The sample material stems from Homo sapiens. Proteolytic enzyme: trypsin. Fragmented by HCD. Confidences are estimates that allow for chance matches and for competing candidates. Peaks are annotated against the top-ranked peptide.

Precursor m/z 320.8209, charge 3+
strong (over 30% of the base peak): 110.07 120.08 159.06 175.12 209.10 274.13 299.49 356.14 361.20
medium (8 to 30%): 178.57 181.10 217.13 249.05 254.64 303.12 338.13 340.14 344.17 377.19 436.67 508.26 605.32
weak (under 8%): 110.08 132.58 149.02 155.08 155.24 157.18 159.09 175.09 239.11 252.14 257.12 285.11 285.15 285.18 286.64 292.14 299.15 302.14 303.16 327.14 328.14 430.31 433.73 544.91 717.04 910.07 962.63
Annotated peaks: 175.12 y1+ +R | 361.20 y2+ +W | 181.10 y2++ | 508.26 y3+ +F | 254.64 y3++ | 605.32 y4+ +P | 303.16 y4++ | 209.10 b2+ +HA | 356.14 b3+ +M[Oxidation] | 178.57 b3++ | 344.17 y2-NH3+ | 292.14 b3-CH4SO+ | 338.13 b3-H2O+ | 328.14 a3+ | 299.49 parent-CH4SO+++ | 110.07 immonium H | 120.08 immonium F | 159.09 immonium W
Possible sequences:
  HAM[Oxidation]PFWR - high, 98%
Modifications: oxidation on M3 | Molecular formula: C45H61N13O9S | Intensity explained: 62% | Protein match: Protein phosphatase EYA1 (EYA1, Q99502) | Taxon: Homo sapiens | Measured neutral mass: 959.441 Da | Residues the ladder does not order: H1-A2